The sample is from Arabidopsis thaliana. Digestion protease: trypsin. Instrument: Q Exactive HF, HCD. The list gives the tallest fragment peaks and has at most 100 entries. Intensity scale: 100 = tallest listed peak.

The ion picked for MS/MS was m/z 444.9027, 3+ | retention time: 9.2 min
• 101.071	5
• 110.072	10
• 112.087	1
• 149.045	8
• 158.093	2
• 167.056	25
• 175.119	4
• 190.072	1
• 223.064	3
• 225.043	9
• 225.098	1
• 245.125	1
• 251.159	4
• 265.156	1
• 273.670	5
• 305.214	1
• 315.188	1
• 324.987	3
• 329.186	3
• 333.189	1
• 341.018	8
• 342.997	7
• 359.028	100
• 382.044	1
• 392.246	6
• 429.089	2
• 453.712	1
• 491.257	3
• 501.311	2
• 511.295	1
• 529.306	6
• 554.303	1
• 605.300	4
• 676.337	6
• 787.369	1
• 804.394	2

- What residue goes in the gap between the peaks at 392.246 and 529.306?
  A residue mass of 137.059, that of histidine (H), matches the observed gap of 137.060.

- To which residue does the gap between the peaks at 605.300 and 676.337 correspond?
  Delta = 71.037; match: alanine (A) (residue mass 71.037).

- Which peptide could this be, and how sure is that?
    [TMTpro]-SHQANGTASR (0.99)

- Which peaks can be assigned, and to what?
  101.071 [imm Q], 110.072 [imm H], 112.087 [imm R-NH3], 158.093 [y1-NH3], 175.119 [y1], 245.125 [y2-NH3], 265.156 [b2(2+)], 305.214 [whole tag], 329.186 [b3(2+)], 333.189 [y3], 392.246 [b1], 491.257 [y5], 501.311 [a2], 511.295 [b2-H2O], 529.306 [b2], 605.300 [y6], 676.337 [y7], 787.369 [y8-NH3], 804.394 [y8]

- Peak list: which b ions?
  b1, b2 and b3.

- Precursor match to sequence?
  Since the calculated m/z is 444.9028, the error works out to -0.3 ppm.